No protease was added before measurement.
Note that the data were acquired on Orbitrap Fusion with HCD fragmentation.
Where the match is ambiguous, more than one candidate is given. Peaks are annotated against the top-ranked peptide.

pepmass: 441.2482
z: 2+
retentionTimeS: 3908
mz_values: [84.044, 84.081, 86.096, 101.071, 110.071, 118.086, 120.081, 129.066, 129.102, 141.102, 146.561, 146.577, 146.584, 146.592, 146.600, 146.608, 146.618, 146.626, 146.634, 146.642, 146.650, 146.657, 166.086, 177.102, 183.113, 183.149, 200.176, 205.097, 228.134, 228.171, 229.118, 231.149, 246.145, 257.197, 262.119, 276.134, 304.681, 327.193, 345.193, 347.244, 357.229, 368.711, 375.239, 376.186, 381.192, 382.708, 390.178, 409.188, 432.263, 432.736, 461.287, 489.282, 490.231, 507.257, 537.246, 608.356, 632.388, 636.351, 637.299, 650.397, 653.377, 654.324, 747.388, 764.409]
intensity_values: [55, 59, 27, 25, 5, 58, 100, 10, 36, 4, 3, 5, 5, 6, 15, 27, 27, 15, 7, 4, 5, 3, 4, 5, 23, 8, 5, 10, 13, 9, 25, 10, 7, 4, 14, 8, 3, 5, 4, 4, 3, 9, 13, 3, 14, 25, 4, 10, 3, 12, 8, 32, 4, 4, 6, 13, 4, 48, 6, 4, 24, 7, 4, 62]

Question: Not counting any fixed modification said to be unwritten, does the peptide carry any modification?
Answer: The answer is no.

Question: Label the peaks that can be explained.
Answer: immonium Q-NH3 = 84.044; immonium K-NH3 = 84.081; immonium Q = 101.071; y1 = 118.086; immonium F = 120.081; int FG-CO = 177.102; a2 = 200.176; int FG = 205.097; y2-H2O = 228.134; b2 = 228.171; y2-NH3 = 229.118; y2 = 246.145; int FGG = 262.119; int FQ = 276.134; a3 = 347.244; b3-H2O = 357.229; b3 = 375.239; y3-NH3 = 376.186; b7++ = 382.708; int GGFQ = 390.178; int FGGF = 409.188; b4 = 432.263; parent-NH3++ = 432.736; a5 = 461.287; b5 = 489.282; y5-NH3 = 490.231; y5 = 507.257; a6 = 608.356; b6 = 636.351; y6-NH3 = 637.299; y6 = 654.324; b7-NH3 = 747.388; b7 = 764.409

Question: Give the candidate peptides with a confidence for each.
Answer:
* KVFGGFQV - 0.99